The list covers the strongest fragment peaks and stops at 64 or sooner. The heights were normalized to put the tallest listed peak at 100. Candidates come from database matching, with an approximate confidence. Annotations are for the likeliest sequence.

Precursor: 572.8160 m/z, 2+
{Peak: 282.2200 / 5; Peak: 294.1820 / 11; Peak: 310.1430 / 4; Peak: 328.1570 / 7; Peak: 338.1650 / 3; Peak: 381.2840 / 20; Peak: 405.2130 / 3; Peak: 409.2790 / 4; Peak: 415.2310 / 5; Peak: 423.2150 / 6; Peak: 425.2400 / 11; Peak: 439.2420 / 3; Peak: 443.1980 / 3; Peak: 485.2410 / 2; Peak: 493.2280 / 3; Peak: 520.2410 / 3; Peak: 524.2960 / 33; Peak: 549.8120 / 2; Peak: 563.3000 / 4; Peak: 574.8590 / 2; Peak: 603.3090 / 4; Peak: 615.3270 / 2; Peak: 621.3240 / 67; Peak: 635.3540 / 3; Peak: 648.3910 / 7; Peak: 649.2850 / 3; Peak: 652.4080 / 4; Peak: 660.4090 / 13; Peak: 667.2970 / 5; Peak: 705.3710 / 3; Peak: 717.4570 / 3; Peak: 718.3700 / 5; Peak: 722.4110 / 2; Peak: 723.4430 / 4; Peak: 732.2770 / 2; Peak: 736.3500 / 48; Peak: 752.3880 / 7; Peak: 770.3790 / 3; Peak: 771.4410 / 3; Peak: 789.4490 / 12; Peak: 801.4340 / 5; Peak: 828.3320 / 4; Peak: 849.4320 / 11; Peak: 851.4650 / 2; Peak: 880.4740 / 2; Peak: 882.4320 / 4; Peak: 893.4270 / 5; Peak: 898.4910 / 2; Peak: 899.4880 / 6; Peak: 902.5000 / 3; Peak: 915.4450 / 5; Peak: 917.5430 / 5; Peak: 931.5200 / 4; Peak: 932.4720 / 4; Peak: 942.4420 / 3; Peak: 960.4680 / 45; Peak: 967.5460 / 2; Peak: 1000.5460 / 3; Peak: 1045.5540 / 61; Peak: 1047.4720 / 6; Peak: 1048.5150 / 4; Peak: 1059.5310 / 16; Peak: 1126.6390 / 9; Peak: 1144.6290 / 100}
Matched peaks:
294.1820 → y2
381.2840 → a4
405.2130 → y3-18
409.2790 → b4
425.2400 → int. LT[-18.0106]ID
603.3090 → y5-18
621.3240 → y5
722.4110 → b7
736.3500 → y6
849.4320 → y7
851.4650 → b8
915.4450 → y8-17
932.4720 → y8
1045.5540 → y9
1144.6290 → prec
Match: VLT[-18.0106]IDPTEFK, strong
Monoisotopic mass: 1143.6176 Da
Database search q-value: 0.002
Protein: Coatomer subunit alpha (Copa, Q8CIE6)

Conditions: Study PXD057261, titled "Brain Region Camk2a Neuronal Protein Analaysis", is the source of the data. Sample species: Mus musculus. The sample: extract: BONCAT-labelled protein enrichment (DBCO beads). The digesting enzyme was trypsin. Data acquired on timsTOF Pro.